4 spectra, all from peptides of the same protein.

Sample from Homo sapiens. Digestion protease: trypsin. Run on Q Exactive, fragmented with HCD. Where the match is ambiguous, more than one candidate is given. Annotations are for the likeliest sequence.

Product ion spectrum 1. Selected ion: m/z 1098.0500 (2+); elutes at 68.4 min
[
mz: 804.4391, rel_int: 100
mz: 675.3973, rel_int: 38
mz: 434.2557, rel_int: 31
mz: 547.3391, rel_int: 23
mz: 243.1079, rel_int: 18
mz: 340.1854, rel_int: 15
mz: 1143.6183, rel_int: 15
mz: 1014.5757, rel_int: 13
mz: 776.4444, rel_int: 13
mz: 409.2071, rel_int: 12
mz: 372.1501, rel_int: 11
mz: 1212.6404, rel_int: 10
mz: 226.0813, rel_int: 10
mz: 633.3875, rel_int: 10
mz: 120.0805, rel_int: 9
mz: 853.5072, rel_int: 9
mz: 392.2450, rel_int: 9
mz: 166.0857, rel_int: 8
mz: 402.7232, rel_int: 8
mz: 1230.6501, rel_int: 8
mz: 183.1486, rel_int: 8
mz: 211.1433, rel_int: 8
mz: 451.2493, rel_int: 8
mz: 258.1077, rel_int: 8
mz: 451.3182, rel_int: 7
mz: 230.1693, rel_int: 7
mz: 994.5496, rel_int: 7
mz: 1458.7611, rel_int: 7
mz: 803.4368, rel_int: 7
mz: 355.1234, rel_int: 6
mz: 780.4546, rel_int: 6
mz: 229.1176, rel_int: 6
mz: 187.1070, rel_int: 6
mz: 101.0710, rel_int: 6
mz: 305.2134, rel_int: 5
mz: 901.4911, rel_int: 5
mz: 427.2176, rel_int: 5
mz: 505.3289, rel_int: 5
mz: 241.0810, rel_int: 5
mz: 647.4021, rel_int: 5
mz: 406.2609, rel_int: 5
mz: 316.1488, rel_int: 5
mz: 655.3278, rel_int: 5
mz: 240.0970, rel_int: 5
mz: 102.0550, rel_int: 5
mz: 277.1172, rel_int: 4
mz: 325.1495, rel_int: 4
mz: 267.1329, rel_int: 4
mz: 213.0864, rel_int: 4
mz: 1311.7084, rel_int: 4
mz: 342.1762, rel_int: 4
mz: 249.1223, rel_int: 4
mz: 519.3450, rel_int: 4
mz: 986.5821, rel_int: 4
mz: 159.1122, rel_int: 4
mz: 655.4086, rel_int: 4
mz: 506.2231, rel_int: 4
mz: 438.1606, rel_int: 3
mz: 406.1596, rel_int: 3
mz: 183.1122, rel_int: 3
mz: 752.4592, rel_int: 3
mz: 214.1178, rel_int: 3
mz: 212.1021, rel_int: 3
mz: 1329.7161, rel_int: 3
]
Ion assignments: 804.4391: b4, 675.3973: b3, 434.2557: b1, 547.3391: b2, 243.1079: internal NQ, 340.1854: internal EPL, 1143.6183: b7, 1014.5757: b6, 776.4444: a4, 372.1501: internal NQE, 1212.6404: b8-H2O, 120.0805: imm F, 166.0857: y1, 1230.6501: b8, 183.1486: internal PL-CO, 211.1433: internal PL, 258.1077: internal QE, 1458.7611: b10, 229.1176: internal VE, 187.1070: internal SV, 101.0710: imm Q, 305.2134: tag ion, 901.4911: b5, 427.2176: internal PLES, 647.4021: a3, 406.2609: a1, 316.1488: internal ESV, 655.3278: internal PLESVE, 240.0970: internal QE-H2O, 102.0550: imm E, 267.1329: y2, 1311.7084: b9-H2O, 342.1762: internal VNQ, 249.1223: y2-H2O, 519.3450: a2, 986.5821: a6, 159.1122: internal SV-CO, 506.2231: y4-H2O, 214.1178: internal VN, 1329.7161: b9
Best hit: [TMTpro]-EIQEPLESVEVNQETF (0.99)

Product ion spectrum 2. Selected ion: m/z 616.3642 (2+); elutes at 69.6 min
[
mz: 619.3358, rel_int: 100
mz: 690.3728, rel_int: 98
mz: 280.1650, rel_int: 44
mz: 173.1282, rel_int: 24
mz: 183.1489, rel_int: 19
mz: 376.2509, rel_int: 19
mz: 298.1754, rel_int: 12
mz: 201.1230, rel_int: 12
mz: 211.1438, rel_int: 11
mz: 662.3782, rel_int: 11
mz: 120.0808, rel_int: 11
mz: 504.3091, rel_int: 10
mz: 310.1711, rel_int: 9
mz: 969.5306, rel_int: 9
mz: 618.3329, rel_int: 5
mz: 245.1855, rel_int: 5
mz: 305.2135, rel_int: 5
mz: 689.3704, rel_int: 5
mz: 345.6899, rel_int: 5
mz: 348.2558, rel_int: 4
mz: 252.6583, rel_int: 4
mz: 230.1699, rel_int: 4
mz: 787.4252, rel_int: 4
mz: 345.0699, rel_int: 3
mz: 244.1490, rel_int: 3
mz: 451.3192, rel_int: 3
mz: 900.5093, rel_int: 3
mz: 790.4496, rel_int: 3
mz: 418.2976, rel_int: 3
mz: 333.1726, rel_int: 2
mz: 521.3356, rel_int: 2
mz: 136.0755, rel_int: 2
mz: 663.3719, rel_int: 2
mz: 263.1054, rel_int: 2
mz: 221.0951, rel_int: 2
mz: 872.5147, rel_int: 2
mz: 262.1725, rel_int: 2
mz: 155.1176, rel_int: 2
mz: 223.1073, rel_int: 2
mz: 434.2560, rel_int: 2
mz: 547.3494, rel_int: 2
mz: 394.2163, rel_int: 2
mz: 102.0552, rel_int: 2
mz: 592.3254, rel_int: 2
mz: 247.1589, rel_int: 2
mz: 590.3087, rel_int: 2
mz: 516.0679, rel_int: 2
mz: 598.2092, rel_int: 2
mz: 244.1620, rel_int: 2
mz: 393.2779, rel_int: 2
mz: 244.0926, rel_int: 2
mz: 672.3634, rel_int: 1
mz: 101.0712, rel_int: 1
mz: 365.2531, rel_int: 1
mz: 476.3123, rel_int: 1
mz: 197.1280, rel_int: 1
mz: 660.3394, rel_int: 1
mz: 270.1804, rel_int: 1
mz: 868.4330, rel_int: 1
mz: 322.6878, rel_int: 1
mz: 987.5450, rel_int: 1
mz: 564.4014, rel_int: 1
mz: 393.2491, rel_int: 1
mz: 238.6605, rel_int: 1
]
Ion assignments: 619.3358: b3, 690.3728: b4, 280.1650: internal PLS-H2O, 173.1282: internal LS-CO, 183.1489: internal PL-CO, 376.2509: b1, 298.1754: internal PLS, 201.1230: internal LS, 211.1438: internal PL, 662.3782: a4, 504.3091: b2, 969.5306: b7-H2O, 245.1855: y2, 305.2135: tag ion, 348.2558: a1, 787.4252: b5, 900.5093: b6, 872.5147: a6, 244.0926: internal QD, 672.3634: b4-H2O, 101.0712: imm Q, 476.3123: a2, 987.5450: b7
Best hit: [TMTpro]-AQDAPLSLL (0.99)

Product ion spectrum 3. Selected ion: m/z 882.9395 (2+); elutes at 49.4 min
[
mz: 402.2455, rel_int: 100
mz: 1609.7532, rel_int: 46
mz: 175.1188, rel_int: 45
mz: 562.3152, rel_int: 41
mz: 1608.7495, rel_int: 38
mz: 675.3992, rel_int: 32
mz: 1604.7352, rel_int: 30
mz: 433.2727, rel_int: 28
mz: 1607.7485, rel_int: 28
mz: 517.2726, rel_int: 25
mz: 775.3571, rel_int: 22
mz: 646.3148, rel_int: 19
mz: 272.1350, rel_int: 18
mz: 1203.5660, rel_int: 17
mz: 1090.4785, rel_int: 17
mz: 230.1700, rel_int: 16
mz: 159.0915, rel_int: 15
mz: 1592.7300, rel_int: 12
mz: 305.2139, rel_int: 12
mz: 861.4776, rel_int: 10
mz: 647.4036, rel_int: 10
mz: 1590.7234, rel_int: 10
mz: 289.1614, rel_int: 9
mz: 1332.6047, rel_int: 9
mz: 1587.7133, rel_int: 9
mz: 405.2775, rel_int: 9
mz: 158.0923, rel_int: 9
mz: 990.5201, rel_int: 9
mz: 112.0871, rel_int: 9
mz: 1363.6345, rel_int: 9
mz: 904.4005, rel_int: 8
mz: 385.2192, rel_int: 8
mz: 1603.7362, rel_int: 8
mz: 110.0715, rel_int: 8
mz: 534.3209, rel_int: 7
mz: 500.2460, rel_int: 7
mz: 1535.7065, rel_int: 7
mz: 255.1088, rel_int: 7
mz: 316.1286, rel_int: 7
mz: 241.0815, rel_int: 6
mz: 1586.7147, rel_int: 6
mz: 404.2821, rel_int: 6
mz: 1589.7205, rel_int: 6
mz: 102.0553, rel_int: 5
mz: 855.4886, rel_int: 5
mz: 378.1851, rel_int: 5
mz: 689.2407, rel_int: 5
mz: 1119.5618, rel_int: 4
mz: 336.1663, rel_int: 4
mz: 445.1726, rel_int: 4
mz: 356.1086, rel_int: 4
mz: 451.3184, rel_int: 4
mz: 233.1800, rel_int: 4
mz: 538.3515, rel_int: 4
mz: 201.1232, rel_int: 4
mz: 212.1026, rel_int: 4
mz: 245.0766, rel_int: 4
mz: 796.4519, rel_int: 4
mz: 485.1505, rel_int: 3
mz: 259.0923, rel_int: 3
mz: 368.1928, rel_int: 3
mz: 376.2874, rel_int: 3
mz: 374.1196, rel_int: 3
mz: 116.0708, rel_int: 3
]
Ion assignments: 402.2455: y3, 175.1188: y1, 562.3152: b2, 675.3992: b3, 433.2727: b1, 517.2726: y4, 775.3571: y6, 646.3148: y5, 272.1350: y2-NH3, 1203.5660: y9, 1090.4785: y8, 159.0915: imm W, 305.2139: tag ion, 861.4776: b4, 647.4036: a3, 289.1614: y2, 1332.6047: y10, 405.2775: a1, 158.0923: y1-NH3, 990.5201: b5, 112.0871: imm R-NH3, 1363.6345: b8, 904.4005: y7, 385.2192: y3-NH3, 534.3209: a2, 500.2460: y4-NH3, 316.1286: internal WE, 241.0815: internal EE-H2O, 102.0553: imm E, 1119.5618: b6, 445.1726: internal WEE, 356.1086: internal EED-H2O, 245.0766: internal ED, 259.0923: internal EE, 374.1196: internal EED
Best hit: [TMTpro]-QEIWEEEDLNR (0.99)

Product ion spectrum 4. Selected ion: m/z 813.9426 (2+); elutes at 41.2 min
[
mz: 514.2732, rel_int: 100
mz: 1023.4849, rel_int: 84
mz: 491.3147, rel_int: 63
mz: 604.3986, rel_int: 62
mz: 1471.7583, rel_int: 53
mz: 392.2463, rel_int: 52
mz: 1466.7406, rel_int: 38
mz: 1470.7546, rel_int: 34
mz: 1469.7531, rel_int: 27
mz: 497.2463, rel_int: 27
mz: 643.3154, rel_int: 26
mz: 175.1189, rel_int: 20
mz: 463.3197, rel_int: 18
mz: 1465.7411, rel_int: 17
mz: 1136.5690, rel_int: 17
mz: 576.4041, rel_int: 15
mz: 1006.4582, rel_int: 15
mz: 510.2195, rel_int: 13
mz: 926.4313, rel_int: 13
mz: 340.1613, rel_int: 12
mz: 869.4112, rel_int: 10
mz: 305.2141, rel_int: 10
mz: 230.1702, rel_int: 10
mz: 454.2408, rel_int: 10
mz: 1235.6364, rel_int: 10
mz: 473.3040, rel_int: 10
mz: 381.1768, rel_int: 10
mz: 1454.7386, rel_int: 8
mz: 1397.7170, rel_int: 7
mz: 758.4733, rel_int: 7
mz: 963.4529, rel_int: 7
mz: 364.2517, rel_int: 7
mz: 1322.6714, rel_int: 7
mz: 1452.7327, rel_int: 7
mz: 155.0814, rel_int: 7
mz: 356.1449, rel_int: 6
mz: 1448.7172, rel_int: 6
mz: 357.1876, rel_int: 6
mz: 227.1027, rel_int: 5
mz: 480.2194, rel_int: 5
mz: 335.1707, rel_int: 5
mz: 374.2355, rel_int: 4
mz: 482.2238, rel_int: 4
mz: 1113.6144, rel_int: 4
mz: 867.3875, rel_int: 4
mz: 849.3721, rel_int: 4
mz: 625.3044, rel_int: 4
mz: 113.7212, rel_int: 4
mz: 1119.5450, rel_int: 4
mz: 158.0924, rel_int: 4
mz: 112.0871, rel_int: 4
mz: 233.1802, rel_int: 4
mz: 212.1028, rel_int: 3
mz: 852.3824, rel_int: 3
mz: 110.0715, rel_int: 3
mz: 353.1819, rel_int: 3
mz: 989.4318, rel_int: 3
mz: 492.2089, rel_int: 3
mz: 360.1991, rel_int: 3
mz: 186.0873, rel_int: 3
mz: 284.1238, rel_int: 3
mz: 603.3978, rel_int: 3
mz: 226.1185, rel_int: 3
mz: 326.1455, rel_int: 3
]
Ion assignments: 514.2732: y5, 1023.4849: y10, 491.3147: b2, 604.3986: b3, 392.2463: b1, 497.2463: y5-NH3, 643.3154: y6, 175.1189: y1, 463.3197: a2, 1136.5690: y11, 576.4041: a3, 1006.4582: y10-NH3, 510.2195: internal PGPEE, 926.4313: y9, 340.1613: internal PGGQ, 869.4112: y8, 305.2141: tag ion, 1235.6364: y12, 473.3040: b2-H2O, 381.1768: internal PGPE, 758.4733: b5, 364.2517: a1, 155.0814: internal PG, 356.1449: internal PEE, 227.1027: internal PE, 1113.6144: b8, 625.3044: y6-H2O, 1119.5450: y11-NH3, 158.0924: y1-NH3, 112.0871: imm R-NH3, 212.1028: internal PGG, 852.3824: y8-NH3, 360.1991: y3, 186.0873: internal GQ, 284.1238: internal GPE
Best hit: [TMTpro]-SVLPGPEEPGGQR (0.99)

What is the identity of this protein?
Nestin (NES, P48681).